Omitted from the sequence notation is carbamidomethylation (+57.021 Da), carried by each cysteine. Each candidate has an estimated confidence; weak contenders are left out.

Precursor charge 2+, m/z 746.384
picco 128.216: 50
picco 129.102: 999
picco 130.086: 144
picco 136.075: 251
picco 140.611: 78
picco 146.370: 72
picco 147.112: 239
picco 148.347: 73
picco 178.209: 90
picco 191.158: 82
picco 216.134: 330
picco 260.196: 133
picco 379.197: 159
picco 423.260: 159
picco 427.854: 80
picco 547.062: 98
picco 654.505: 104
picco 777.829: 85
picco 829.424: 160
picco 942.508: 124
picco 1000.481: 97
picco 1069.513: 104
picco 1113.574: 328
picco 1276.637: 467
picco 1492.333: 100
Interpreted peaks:
m/z 147.11: y(1)
m/z 260.20: y(2)
m/z 423.26: y(3)
m/z 829.42: y(6)
m/z 942.51: y(7)
m/z 1113.57: y(9)
m/z 1276.64: y(10)
m/z 216.13: b(2)
m/z 379.20: b(3)
m/z 1069.51: b(9)
m/z 129.10: y(1)-18
m/z 130.09: y(1)-17
m/z 136.08: imm. Y
Peptide call: SKYGNLFQMYLK, 0.99
Modifications: none | Chemical formula: C70H106N16O18S | Monoisotopic mass: 1490.7592 Da | Cleavages seen: 7 of 11 | Source protein: succinate dehydrogenase (Fjoh_0676, A5FM52) | Taxon: Flavobacterium johnsoniae

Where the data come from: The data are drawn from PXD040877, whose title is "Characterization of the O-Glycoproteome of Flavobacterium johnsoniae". The sample derives from Flavobacterium johnsoniae UW101. Experimental condition: strain: UW101; extract: SDS-PAGE gel bands, trypsin digest. Digestion was done with trypsin. Run on Orbitrap Fusion Lumos.